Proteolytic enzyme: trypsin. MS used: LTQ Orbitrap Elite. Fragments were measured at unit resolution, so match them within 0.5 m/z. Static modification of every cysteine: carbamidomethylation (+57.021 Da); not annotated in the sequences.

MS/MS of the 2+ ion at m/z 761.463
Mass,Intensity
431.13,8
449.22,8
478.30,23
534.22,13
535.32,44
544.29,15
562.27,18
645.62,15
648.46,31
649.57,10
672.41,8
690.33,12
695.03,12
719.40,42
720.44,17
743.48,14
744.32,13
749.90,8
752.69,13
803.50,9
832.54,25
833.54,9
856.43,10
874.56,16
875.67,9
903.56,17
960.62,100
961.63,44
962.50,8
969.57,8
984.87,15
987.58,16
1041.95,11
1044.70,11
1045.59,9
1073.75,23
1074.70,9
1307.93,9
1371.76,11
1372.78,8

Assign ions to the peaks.
y4 (478.30), y5 (535.32), y6 (648.46), y7 (719.40), y8 (832.54), y9 (903.56), y10 (960.62), y11 (1073.75), b4 (449.22), b5 (562.27), b7 (690.33), b8 (803.50), b9 (874.56), b10 (987.58), b11 (1044.70), b14 (1371.76), b4-H2O (431.13), b5-H2O (544.29), b7-H2O (672.41), b9-H2O (856.43), b10-H2O (969.57), a5 (534.22), prec-H2O^2 (752.69), y6 13C (649.57), y7 13C (720.44), y8 13C (833.54), b9 13C (875.67), y10 13C (961.63), b11 13C (1045.59), y11 13C (1074.70), b14 13C (1372.78)

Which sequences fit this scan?
LTSFIGAIAIGDLVK(+4.03)
Match confidence: very high

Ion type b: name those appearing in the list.
b4, b5, b7, b8, b9, b10, b11 and b14.